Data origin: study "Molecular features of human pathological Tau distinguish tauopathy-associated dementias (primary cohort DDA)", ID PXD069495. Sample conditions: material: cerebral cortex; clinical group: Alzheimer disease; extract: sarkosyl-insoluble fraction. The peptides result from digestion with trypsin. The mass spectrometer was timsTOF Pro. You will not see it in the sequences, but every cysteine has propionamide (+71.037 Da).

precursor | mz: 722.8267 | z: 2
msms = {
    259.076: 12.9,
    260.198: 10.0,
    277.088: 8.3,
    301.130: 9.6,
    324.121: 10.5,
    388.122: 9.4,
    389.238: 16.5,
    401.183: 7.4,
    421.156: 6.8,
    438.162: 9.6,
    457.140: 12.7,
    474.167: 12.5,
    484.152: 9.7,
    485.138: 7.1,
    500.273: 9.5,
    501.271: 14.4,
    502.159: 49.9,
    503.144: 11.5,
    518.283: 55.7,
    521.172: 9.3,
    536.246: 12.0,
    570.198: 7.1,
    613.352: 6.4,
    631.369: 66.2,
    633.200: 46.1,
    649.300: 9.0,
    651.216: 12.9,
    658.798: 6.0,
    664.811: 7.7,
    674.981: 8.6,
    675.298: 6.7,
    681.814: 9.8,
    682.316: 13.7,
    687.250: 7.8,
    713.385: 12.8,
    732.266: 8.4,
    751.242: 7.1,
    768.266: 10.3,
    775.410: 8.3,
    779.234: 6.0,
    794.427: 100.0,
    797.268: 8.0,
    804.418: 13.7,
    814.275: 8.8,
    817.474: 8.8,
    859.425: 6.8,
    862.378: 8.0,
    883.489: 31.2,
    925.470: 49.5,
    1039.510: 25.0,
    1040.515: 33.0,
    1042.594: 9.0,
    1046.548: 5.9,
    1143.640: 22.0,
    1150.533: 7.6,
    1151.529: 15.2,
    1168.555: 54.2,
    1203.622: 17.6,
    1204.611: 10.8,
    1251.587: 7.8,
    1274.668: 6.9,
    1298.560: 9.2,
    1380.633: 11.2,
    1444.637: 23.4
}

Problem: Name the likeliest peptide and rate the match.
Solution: EM(+15.99)ENMYIEELK
Confidence: 99%

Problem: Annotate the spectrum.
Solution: 259.08 -> b2-H2O, 260.20 -> y2, 277.09 -> b2, 388.12 -> b3-H2O, 389.24 -> y3, 500.27 -> y4-H2O, 502.16 -> b4-H2O, 503.14 -> b4-NH3, 518.28 -> y4, 613.35 -> y5-H2O, 631.37 -> y5, 633.20 -> b5-H2O, 649.30 -> y10-H2O(2+), 651.22 -> b5, 794.43 -> y6, 814.28 -> b6, 925.47 -> y7, 1039.51 -> y8, 1150.53 -> y9-H2O, 1151.53 -> y9-NH3, 1168.56 -> y9, 1251.59 -> y10-CH4SO, 1298.56 -> y10-NH3, 1444.64 -> parent

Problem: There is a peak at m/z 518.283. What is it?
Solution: mz=518.283; ion=y4; description=the last 4 residues (EELK), charge 1+

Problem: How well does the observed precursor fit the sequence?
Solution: With a calculated m/z of 722.8204, the error comes to +8.8 ppm.